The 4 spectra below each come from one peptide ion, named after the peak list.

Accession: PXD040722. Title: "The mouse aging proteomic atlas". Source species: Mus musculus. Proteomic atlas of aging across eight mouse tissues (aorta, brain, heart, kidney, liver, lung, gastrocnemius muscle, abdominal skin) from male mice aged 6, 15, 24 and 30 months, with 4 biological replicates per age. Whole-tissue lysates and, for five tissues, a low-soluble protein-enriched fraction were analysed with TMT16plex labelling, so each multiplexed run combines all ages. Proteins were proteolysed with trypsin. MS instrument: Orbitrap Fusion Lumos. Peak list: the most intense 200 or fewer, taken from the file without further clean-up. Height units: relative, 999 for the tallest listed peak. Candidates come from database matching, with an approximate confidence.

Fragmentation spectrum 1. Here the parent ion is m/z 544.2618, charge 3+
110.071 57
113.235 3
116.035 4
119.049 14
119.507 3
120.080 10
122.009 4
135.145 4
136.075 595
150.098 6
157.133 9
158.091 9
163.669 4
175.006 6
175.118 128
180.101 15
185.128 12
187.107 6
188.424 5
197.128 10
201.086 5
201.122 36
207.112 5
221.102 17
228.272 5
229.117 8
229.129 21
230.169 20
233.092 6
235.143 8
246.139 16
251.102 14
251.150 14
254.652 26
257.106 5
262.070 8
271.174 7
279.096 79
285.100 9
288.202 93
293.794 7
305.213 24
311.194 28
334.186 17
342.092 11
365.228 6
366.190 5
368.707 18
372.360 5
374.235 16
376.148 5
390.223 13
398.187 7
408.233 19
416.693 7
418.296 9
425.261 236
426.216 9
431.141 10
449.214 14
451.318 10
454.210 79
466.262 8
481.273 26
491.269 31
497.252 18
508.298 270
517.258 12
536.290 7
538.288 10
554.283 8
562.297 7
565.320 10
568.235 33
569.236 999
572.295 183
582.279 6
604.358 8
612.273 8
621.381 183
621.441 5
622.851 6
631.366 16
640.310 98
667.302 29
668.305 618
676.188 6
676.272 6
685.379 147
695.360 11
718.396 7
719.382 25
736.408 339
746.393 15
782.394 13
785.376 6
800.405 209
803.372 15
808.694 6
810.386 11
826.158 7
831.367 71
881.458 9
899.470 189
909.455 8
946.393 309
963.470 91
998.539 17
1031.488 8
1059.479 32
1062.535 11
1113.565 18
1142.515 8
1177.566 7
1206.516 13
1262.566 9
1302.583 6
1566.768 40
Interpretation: [+304.2071]-C[+45.9877]DVYDIM[+15.9949]HLR
Match confidence: 0.90
Other contenders: none
Source protein: NADH dehydrogenase [ubiquinone] 1 alpha subcomplex subunit 9, mitochondrial (Ndufa9, Q9DC69)
Marked peaks: 110.071 imm H, 135.145 reporter ion, 136.075 imm Y, 158.091 y1-NH3+, 175.118 y1+, 201.122 int. DI-CO, 229.117 int. DI, 251.102 int. YD-CO, 251.150 int. HL, 257.106 int. M[+15.9949]H-CO, 271.174 y2-NH3+, 279.096 int. YD, 285.100 int. M[+15.9949]H, 288.202 y2+, 305.213 tag ion, 398.187 int. IM[+15.9949]H, 408.233 y3-NH3+, 425.261 y3+, 426.216 a1+, 454.210 b1+, 508.298 y4-CH4SO+, 554.283 y4-H2O+, 569.236 b2+, 572.295 y4+, 621.381 y5-CH4SO+, 640.310 a3+, 668.305 b3+, 685.379 y5+, 736.408 y6-CH4SO+, 782.394 y6-H2O+, 800.405 y6+, 803.372 a4+, 831.367 b4+, 899.470 y7-CH4SO+, 946.393 b5+, 963.470 y7+, 998.539 y8-CH4SO+, 1031.488 a6+, 1059.479 b6+, 1062.535 y8+, 1113.565 y9-CH4SO+, 1142.515 b7-CH4SO+, 1177.566 y9+, 1206.516 b7+

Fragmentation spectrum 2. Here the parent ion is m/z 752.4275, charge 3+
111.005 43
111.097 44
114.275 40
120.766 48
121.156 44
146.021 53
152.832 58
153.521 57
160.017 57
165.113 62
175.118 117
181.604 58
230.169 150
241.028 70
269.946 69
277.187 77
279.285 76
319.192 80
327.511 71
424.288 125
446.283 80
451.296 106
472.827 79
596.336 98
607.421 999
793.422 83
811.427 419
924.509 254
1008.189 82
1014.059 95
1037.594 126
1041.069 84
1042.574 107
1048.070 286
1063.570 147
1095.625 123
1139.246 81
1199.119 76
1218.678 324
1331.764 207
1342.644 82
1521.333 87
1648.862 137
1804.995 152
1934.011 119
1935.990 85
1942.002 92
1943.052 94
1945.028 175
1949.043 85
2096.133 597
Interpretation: [TMTpro]-FSGGSAIIGYYLDK[TMTpro]R
Match confidence: 0.90
Other contenders: none
Precursor error: -0.0 ppm; Explained intensity: 42%; Source protein: Myomesin 2 (Myom2, Q14BI5)
Marked peaks: 175.118 y1+, 424.288 a1+, 596.336 b3+, 607.421 y2+, 793.422 b6-H2O+, 811.427 b6+, 924.509 b7+, 1037.594 b8+, 1218.678 y7+, 1331.764 y8+, 1648.862 b13+

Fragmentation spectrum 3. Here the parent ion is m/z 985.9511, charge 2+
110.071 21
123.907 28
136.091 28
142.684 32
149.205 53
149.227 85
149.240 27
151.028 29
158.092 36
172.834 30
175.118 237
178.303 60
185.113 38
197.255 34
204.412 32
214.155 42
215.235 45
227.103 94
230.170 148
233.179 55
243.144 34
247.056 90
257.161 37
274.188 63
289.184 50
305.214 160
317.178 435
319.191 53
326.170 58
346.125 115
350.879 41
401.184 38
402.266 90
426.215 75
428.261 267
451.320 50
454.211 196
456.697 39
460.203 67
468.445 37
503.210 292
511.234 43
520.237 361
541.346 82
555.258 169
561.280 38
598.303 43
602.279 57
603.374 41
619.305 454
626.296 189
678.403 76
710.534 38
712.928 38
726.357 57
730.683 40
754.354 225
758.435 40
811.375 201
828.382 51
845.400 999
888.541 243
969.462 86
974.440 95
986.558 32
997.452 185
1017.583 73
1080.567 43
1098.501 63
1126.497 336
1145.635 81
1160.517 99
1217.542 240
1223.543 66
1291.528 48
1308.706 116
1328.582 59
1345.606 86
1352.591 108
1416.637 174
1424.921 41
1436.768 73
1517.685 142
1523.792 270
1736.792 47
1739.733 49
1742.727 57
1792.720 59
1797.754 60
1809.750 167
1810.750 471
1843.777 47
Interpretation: [+304.2071]-C[+45.9877]TAQGWEPEVPC[+45.9877]VR
Match confidence: 0.90
Other contenders: none
Marked peaks: 158.092 y1-NH3+, 175.118 y1+, 227.103 int. EP, 247.056 int. PC[+45.9877], 257.161 y2-NH3+, 274.188 y2+, 305.214 tag ion, 326.170 int. PEV, 346.125 int. VPC[+45.9877], 426.215 a1+, 454.211 b1+, 503.210 y4-NH3+, 520.237 y4+, 555.258 b2+, 598.303 a3+, 602.279 y5-NH3+, 619.305 y5+, 626.296 b3+, 726.357 a4+, 754.354 b4+, 811.375 b5+, 845.400 y7+, 969.462 a6+, 974.440 y8+, 997.452 b6+, 1098.501 a7+, 1126.497 b7+, 1160.517 y9+, 1217.542 y10+, 1223.543 b8+, 1328.582 y11-NH3+, 1345.606 y11+, 1352.591 b9+, 1416.637 y12+, 1517.685 y13+

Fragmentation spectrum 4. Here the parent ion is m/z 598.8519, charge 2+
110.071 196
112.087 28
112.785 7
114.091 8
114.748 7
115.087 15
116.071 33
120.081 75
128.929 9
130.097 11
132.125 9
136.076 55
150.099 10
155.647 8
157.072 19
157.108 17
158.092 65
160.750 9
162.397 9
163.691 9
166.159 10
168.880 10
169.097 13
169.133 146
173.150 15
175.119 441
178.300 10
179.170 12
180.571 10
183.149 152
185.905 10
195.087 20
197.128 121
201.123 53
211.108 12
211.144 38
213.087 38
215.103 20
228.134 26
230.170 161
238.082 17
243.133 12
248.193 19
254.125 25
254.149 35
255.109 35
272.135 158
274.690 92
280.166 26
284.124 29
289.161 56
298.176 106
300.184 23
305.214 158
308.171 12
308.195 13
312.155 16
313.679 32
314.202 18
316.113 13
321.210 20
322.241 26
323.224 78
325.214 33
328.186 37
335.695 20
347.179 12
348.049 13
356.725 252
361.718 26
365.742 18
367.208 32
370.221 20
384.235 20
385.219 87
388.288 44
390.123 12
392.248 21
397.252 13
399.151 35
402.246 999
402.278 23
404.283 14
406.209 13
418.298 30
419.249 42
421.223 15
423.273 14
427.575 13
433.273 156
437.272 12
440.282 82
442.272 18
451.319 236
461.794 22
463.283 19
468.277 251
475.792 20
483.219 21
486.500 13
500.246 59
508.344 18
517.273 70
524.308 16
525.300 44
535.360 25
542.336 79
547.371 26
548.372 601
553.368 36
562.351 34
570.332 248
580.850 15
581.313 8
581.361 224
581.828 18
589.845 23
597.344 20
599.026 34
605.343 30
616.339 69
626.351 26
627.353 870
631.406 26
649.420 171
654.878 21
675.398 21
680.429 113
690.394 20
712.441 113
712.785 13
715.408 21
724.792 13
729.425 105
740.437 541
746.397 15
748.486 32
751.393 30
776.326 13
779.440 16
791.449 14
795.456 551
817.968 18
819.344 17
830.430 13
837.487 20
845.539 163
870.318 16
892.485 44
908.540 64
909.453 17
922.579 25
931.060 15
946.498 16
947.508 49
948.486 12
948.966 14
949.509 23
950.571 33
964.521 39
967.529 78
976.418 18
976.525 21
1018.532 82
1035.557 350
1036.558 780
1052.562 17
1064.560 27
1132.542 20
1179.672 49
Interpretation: [TMTpro]-YIVDLNR
Match confidence: 0.99
Other contenders: none
Precursor error: +0.6 ppm; Explained intensity: 31%; Source protein: WASH complex subunit 5 (Washc5, Q8C2E7)
Marked peaks: 112.087 imm R-NH3, 136.076 imm Y, 157.108 y1-H2O+, 158.092 y1-NH3+, 175.119 y1+, 272.135 y2-NH3+, 289.161 y2+, 305.214 tag ion, 328.186 int. IVD, 384.235 y3-H2O+, 385.219 y3-NH3+, 402.246 y3+, 440.282 a1+, 468.277 b1+, 500.246 y4-NH3+, 517.273 y4+, 553.368 a2+, 581.361 b2+, 589.845 p-H2O++, 616.339 y5+, 680.429 b3+, 729.425 y6+, 795.456 b4+, 908.540 b5+